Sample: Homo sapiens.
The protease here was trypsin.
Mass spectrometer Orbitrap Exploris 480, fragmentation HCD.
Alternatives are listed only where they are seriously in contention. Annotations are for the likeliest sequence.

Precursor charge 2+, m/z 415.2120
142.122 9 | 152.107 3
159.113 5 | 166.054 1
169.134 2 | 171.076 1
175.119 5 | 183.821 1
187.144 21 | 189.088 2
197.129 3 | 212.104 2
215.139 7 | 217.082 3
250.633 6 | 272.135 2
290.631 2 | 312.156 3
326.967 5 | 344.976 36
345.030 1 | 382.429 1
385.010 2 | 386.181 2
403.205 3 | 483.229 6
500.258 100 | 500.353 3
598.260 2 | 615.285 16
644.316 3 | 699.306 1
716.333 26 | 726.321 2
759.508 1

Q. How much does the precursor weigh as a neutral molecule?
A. The m/z less the proton mass (1.00728), all multiplied by 2, is 828.409 Da.

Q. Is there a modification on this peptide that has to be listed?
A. No modification to report.

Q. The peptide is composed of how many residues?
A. The peptide has 7 residues.

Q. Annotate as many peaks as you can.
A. y1 = 175.119, a2 = 187.144, int(TD-CO) = 189.088, b2-H2O = 197.129, int(PN) = 212.104, b2 = 215.139, int(TD) = 217.082, y4++ = 250.633, y2-NH3 = 272.135, b3-H2O = 312.156, y3-NH3 = 386.181, y3 = 403.205, y4-NH3 = 483.229, y4 = 500.258, y5-NH3 = 598.260, y5 = 615.285, y6-NH3 = 699.306, y6 = 716.333

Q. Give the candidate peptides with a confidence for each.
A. ITDPNNR
Probability: 99%

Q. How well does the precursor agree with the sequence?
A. The error is +0.6 ppm, given a calculated m/z of 415.2118.

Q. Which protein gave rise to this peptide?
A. Sucrase-isomaltase, intestinal (SI, P14410), residues 162 to 168.

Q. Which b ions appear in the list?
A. b2.

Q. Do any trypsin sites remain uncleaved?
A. Zero missed sites.